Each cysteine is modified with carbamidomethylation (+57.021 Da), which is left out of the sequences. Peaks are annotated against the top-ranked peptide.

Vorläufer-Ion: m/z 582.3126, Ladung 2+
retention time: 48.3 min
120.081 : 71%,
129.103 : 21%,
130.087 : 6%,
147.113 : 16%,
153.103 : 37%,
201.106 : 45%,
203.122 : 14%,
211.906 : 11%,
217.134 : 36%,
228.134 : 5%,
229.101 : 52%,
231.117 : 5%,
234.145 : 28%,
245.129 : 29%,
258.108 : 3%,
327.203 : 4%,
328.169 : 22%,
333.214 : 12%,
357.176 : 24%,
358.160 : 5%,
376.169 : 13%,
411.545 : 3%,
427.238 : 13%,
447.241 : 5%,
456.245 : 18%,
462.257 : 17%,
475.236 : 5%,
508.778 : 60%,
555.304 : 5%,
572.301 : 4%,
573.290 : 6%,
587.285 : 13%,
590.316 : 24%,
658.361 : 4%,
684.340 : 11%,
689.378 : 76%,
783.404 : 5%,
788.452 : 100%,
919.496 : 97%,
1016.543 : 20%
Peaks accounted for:
| m/z | ion |
|---|---|
| 147.11 | y1 +K |
| 234.15 | y2 +S |
| 333.21 | y3 +V |
| 462.26 | y4 +E |
| 590.32 | y5 +Q |
| 689.38 | y6 +V |
| 788.45 | y7 +V |
| 919.50 | y8 +M |
| 1016.54 | y9 +P |
| 508.78 | y9^2 |
| 245.13 | b2 +FP |
| 376.17 | b3 +M |
| 475.24 | b4 +V |
| 129.10 | y1-18 |
| 130.09 | y1-17 |
| 572.30 | y5-18 |
| 573.29 | y5-17 |
| 358.16 | b3-18 |
| 217.13 | a2 |
| 447.24 | a4 |
| 201.11 | PM-28 internal |
| 203.12 | MV-28 internal |
| 228.13 | VQ internal |
| 229.10 | PM internal |
| 231.12 | MV internal |
| 258.11 | QE internal |
| 327.20 | VVQ internal |
| 328.17 | PMV internal |
| 357.18 | VQE internal |
| 427.24 | PMVV internal |
| 456.25 | VVQE internal |
| 684.34 | PMVVQE internal |
| 120.08 | Imm-F |
Call: FPMVVQEVSK (0.99)
Chemical formula: C53H86N12O15S | Theoretical neutral mass: 1162.6056 Da | Explained intensity: 92% | Bond coverage: 9 of 9 | From protein: Leu/Ile/Val-binding protein homolog 4 (BruAb2_0024, Q57A58) | Location: 369-378 | Stretches of unproven order: none

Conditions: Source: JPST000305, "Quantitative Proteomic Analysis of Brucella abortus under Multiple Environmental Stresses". Source organism: Brucella abortus. Conditions of this sample: strain: 104-M; material: cells. Protease: trypsin. The instrument in this experiment was Q Exactive.